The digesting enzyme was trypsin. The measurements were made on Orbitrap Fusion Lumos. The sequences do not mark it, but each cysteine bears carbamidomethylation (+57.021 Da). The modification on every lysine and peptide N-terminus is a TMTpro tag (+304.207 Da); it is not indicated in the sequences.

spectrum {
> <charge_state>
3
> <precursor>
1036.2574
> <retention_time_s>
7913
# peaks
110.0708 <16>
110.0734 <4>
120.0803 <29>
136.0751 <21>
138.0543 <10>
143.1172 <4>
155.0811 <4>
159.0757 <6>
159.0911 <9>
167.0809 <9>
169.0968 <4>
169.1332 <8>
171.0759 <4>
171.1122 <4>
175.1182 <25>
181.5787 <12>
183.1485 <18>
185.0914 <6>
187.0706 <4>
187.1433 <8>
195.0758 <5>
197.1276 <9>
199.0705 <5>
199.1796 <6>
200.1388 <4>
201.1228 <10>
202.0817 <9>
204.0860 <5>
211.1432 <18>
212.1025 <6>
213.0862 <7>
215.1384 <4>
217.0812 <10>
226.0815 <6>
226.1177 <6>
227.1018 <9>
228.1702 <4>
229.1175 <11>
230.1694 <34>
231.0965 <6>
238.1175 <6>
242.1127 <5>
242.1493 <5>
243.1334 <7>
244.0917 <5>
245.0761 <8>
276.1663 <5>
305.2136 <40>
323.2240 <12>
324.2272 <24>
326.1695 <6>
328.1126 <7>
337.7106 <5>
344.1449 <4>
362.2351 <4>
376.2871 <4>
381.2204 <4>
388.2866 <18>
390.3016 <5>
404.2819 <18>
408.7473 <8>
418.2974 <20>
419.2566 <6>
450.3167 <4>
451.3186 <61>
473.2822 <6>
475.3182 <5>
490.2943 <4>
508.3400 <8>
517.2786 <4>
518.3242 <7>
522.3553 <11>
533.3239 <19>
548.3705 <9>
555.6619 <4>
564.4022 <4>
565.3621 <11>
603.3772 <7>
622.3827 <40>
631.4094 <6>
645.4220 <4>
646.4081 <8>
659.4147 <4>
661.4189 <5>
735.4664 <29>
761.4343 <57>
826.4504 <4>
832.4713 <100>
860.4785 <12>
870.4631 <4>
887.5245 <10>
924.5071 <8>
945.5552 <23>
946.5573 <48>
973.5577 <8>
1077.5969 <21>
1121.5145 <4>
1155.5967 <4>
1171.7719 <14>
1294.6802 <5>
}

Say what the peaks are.
451.3186,y1
565.3621,y2
622.3827,y3
735.4664,y4
1171.7719,y8
404.2819,b1
533.3239,b2
646.4081,b3
761.4343,b4
832.4713,b5
945.5552,b6
376.2871,a1
324.2272,PIL internal
305.2136,cleaved tag

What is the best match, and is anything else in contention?
VELN[+0.9840]ALMTDETISNVPILILGNK
Certainty: high, 99%

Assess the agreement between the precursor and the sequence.
Compared with the calculated m/z (1036.2570), the error amounts to +0.4 ppm.

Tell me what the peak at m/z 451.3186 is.
It is y1 at m/z 451.3186: the last residue (K), charge 1+.

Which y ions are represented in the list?
y1, y2, y3, y4 and y8.

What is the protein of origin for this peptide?
Small COPII coat GTPase SAR1A (Sar1a, P36536), residues 113 to 135.